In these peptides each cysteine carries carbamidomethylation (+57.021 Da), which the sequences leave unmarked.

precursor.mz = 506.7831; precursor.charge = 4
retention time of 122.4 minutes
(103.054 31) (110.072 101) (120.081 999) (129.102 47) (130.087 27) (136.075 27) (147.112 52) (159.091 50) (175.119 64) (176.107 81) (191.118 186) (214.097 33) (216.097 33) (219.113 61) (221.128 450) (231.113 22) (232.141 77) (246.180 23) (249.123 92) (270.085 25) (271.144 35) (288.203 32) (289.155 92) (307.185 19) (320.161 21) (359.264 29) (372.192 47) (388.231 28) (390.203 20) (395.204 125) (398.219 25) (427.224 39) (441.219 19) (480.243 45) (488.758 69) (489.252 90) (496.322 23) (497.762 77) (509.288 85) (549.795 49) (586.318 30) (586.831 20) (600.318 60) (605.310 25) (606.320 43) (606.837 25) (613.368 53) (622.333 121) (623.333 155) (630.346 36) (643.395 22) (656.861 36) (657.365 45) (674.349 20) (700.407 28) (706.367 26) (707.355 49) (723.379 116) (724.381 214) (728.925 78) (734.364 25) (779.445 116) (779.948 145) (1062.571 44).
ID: TFAFTGPNRYLLFHLVK
Confidence: high, 99%
Calculated mass: 2023.1044 Da
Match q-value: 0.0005
Protein: NADH dehydrogenase [ubiquinone] 1 alpha subcomplex subunit 9, mitochondrial (Ndufa9, Q9DC69)
Position in protein: 262-278
Protein's organism: Mus musculus
Residues whose order the peaks leave open: T1-F2, P7-L12
Peak annotations:
imm H: 110.072
imm F: 120.081
y1-H2O: 129.102
y1-NH3: 130.087
imm Y: 136.075
y1: 147.112
internal-FA-CO: 191.118
internal-FA: 219.113
a2: 221.128
b2-H2O: 231.113
y2: 246.180
b2: 249.123
b3: 320.161
y3: 359.264
internal-LFH: 398.219
y4: 496.322
y5: 643.395
y11^2: 700.407
y12^2: 728.925
y13^2: 779.445
y13^2 isotope: 779.948

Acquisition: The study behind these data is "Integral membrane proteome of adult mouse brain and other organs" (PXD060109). The sample was sourced from Mus musculus. Conditions of this sample: genotype: wild type; material: heart; extract: integral membrane fraction (carbonate-extracted); time: adult. The digesting enzyme was trypsin.